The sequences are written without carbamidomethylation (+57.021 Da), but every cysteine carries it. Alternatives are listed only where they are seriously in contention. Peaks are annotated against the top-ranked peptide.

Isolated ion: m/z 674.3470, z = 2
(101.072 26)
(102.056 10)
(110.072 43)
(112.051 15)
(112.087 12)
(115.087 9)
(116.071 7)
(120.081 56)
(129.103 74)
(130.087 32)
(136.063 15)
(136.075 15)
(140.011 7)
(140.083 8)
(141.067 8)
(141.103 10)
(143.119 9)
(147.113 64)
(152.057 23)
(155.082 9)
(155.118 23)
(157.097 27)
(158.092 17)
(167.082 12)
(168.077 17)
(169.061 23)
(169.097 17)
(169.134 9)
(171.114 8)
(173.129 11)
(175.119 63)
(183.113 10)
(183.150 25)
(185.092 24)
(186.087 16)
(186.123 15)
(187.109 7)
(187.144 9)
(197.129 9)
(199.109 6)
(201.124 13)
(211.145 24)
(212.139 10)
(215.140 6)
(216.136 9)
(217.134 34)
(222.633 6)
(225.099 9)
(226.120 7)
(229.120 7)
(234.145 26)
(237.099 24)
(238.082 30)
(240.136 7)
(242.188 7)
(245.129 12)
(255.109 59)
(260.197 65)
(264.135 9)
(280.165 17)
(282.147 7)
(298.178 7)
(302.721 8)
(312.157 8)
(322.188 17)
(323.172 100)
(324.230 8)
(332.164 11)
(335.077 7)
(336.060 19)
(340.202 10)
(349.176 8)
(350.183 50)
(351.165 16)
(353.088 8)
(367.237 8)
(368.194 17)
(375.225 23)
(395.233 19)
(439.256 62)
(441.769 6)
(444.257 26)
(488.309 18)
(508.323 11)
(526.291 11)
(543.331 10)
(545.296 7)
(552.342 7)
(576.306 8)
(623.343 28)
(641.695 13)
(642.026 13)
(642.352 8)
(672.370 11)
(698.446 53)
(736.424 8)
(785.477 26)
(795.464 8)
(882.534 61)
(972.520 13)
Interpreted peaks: 147.113 is y1; 260.197 is y2; 375.225 is y3; 488.309 is y4; 698.446 is y6; 785.477 is y7; 882.534 is y8; 441.769 is y8²⁺; 186.087 is b2; 353.088 is b3; 129.103 is y1-H2O; 130.087 is y1-NH3; 242.188 is y2-H2O; 168.077 is b2-H2O; 169.061 is b2-NH3; 255.109 is b3-H3PO4; 335.077 is b3-H2O; 336.060 is b3-NH3; 368.194 is b4-H3PO4; 101.072 is a1; 158.092 is a2; 264.135 is int(PSP-H2O); 280.165 is int(LPS-H2O); 282.147 is int(PSP); 298.178 is int(LPS); 324.230 is int(PLL); 439.256 is int(PLLD); 552.342 is int(PLLDI); 623.343 is int(PSPLLD)
Interpretation: QGS[+79.9663]LPSPLLDIK (confidence 99%)
Calculated monoisotopic mass: 1346.6847 Da
Intensity explained: 40%
Bond coverage: 9 of 11
Species: Neurospora crassa
Measured neutral mass: 1346.679 Da

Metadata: Organism: Neurospora crassa. Sample conditions: strain: FGSC 2489; genotype: wild type; medium: Vogel's salts, pre-grown on 2% sucrose; treatment: D-xylose; dose: 2 mM; time: 2 minute; extract: IMAC phosphopeptide enrichment. Proteins were proteolysed with trypsin. The mass spectrometer was Q Exactive.